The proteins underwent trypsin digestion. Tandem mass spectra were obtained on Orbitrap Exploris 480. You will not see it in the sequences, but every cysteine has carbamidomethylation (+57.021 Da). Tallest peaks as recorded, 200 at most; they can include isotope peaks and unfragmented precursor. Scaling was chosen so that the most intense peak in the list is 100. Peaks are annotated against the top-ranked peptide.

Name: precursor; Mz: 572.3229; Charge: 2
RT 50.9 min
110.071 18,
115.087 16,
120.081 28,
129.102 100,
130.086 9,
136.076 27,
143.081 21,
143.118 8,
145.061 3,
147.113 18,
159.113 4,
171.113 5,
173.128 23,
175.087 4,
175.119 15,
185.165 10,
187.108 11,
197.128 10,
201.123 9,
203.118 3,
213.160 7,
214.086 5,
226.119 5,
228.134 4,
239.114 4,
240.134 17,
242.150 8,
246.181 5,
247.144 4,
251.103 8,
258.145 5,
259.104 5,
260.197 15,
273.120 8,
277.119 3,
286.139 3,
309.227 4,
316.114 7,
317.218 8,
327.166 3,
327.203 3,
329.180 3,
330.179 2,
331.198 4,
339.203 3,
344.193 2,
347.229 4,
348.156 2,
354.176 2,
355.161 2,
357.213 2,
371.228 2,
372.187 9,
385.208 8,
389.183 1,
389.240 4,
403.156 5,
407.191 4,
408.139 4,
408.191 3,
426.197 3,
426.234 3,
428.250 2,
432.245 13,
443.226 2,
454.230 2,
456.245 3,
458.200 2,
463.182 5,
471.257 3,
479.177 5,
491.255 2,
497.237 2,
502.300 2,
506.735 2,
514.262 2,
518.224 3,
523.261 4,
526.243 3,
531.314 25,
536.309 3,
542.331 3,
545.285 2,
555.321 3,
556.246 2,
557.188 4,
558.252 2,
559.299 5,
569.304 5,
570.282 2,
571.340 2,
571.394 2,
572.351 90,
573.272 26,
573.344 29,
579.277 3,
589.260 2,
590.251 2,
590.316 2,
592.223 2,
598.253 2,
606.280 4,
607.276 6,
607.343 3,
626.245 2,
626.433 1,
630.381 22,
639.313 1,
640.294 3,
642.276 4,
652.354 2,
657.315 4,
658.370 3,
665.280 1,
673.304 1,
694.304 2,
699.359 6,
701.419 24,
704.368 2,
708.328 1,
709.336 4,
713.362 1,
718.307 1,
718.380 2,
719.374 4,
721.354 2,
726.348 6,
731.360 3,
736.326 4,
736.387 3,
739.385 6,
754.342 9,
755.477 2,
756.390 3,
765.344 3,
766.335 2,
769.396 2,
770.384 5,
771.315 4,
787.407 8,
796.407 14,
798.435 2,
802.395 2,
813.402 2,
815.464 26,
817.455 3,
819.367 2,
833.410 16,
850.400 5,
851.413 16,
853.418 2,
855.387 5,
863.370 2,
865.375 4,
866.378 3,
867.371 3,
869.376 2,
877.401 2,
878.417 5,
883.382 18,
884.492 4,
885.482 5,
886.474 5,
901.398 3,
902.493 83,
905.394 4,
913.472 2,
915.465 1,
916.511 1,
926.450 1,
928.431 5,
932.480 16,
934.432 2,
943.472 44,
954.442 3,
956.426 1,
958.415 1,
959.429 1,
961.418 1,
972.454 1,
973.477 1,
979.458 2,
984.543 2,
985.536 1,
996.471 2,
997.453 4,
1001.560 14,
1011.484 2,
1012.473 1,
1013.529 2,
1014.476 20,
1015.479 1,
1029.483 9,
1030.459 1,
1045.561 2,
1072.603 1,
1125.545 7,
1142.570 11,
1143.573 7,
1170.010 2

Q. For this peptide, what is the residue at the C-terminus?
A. K, that is, lysine.

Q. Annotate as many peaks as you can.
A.
mz,ion
147.113,y1 +K
246.181,y2 +V
317.218,y3 +A
432.245,y4 +D
531.314,y5 +V
630.381,y6 +V
701.419,y7 +A
815.464,y8 +N
902.493,y9 +S
1001.560,y10 +V
1072.603,y11 +A
143.081,b2 +AA
242.150,b3 +V
329.180,b4 +S
443.226,b5 +N
514.262,b6 +A
129.102,y1-H2O
130.086,y1-NH3
798.435,y8-NH3
984.543,y10-NH3
426.197,b5-NH3
497.237,b6-NH3
115.087,a2
240.134,internal AVS-H2O
258.145,internal AVS
273.120,internal SNA
286.139,internal VDA
372.187,internal AVSN
385.208,internal AVVD

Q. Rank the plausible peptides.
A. {"AAVSNAVVDAVK": 0.99}

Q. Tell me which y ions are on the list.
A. y1, y2, y3, y4, y5, y6, y7, y8, y9, y10 and y11.

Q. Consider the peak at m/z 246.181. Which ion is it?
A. m/z 246.181, ion y2, the last 2 residues (VK), charge 1+.

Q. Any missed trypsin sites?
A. Missed cleavages: none.

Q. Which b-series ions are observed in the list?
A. b2, b3, b4, b5 and b6.